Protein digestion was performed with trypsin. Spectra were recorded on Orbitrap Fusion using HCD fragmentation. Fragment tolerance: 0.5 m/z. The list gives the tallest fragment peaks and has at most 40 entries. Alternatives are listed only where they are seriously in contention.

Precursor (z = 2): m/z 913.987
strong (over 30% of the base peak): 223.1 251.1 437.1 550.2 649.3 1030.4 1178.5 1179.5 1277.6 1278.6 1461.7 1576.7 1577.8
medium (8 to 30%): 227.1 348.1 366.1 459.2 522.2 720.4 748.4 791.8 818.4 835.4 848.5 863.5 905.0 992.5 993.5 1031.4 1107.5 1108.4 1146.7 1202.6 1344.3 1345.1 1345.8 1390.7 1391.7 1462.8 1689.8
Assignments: a2 (223.1); y2-H2O (227.1); b2 (251.1); b3-H2O (348.1); b3 (366.1); b4 (437.1); a5 (522.2); b5 (550.2); b6 (649.3); b7 (720.4); y6 (748.4); b14²⁺ (791.8); b8 (835.4); b15²⁺ (848.5); y7 (863.5); precursor-H2O²⁺ (905.0); y8 (992.5); y8+i (993.5); y9 (1107.5); y9+i (1108.4); y10 (1178.5); y10+i (1179.5); y11 (1277.6); y11+i (1278.6); y12 (1390.7); y12+i (1391.7); y13 (1461.7); y13+i (1462.8); y14 (1576.7); y14+i (1577.8); y15 (1689.8)
Candidate sequences: {"HLDALVADEDLSRFIL": 0.99}
Formula: C82H131N21O26
Calculated mass: 1825.9574 Da
Intensity explained: 87%
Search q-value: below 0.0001
Observed mass: 1825.959 Da
Residues whose order the peaks leave open: L11-F14